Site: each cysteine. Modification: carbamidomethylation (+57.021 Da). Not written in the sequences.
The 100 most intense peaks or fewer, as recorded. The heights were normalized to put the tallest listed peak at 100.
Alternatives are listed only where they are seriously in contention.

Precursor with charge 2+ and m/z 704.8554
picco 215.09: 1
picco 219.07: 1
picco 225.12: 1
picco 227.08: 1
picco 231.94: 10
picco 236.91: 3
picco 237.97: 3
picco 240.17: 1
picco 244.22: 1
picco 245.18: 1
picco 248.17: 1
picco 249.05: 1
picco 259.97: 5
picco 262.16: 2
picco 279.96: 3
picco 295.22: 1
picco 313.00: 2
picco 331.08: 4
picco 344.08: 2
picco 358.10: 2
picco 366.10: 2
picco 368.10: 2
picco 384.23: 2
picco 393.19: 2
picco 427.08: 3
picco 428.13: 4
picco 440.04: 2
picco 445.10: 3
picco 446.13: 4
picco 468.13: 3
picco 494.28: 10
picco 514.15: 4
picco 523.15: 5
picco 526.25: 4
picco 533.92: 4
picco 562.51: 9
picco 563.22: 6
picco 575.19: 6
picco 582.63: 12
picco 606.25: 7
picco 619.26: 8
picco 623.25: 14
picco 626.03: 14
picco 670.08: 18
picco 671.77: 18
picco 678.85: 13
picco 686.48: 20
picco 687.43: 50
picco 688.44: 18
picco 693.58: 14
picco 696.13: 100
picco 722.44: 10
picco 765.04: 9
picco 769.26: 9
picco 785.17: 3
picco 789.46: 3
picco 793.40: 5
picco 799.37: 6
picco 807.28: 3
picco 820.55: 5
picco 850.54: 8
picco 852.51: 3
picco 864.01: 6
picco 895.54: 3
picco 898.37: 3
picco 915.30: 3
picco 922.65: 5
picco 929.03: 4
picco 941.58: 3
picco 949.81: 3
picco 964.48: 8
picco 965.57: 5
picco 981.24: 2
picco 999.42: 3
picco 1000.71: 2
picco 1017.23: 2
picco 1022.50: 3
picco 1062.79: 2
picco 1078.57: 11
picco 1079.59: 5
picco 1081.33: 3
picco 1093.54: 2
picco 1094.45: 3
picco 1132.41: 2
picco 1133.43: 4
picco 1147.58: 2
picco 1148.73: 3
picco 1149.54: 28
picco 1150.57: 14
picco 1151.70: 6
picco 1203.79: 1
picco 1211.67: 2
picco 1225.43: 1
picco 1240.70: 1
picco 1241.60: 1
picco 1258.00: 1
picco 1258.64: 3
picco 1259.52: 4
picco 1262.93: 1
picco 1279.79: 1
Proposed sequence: CVANNQVETLEK(+4)
Conf.: very strong, 99%
PTMs: a SILAC label on K12 | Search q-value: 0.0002 | Protein match: Leucine-rich PPR motif-containing protein, mitochondrial (LRPPRC, P42704) | Protein positions: 930-941 | Taxon: Homo sapiens | Order not shown by the fragments: C1-V2, L10-E11
Annotated peaks: y2-18 = 262.16, b3 = 331.08, y3 = 393.19, b4-18 = 427.08, b4-17 = 428.13, b4 = 445.10, y4 = 494.28, y5-17 = 606.25, y5 = 623.25, b6 = 687.43, b6 iso1 = 688.44, precursor-18^2 = 696.13, y6 = 722.44, b7-17 = 769.26, y7 = 850.54, b8-17 = 898.37, b8 = 915.30, y8 = 964.48, y8 iso1 = 965.57, b9-17 = 999.42, y9 = 1078.57, y9 iso1 = 1079.59, y10 = 1149.54, y10 iso1 = 1150.57, b11 = 1258.64

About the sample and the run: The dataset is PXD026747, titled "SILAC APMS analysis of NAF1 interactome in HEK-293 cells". The analysed material came from Homo sapiens. Cleaved with trypsin. MS/MS acquired on LTQ Orbitrap Elite. Fragments were measured at unit resolution, so match them within 0.5 m/z.